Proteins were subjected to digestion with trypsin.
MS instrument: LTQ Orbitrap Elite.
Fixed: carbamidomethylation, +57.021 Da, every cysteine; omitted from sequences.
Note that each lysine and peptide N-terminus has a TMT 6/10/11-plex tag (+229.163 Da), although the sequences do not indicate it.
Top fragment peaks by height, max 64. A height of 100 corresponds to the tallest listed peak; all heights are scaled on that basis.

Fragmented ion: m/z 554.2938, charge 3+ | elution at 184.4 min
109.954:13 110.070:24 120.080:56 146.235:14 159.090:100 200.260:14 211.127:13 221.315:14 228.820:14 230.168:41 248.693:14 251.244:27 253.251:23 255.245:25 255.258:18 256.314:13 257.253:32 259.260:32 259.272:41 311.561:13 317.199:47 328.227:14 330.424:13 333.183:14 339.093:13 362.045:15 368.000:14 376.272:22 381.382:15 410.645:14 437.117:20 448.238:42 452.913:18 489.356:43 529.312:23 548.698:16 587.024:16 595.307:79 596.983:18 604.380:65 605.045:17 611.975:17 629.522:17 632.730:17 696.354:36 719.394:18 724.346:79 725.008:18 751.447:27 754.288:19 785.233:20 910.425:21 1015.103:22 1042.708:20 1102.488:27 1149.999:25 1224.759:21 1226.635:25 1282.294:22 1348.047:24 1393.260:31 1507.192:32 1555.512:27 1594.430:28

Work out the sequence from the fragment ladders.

Neutral mass 1659.860 Da (precursor m/z 554.2938, 3+).

y-ion series, C-terminus onward, starting at 19.018 (water plus a proton):
y1 376.272: +357.254 = K(+229.16)
y2 489.356: +113.084 = L/I
y3 604.380: +115.024 = D
y4 751.447: +147.067 = F
Taking the last y ion from MH+ leaves 909.42 = a gap that this step does not resolve

Take a proton (1.007) as the start and read the b series from the N-terminus:
b1 317.199: +316.192 = S with the terminal +229.16
b2 448.238: +131.039 = M
b3 595.307: +147.069 = F
b4 724.346: +129.039 = E
b5 910.425: +186.079 = W

The match is SMFEWFDLK (calculated mass 1659.874 Da). Telling L from I takes more than these masses.

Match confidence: high, 99%
Peak assignments:
159.090  Imm-W
724.346  b4
595.307  b3
604.380  y3
120.080  Imm-F
317.199  b1
489.356  y2
448.238  b2
230.168  whole tag
696.354  a4
751.447  y4
376.272  y1
910.425  b5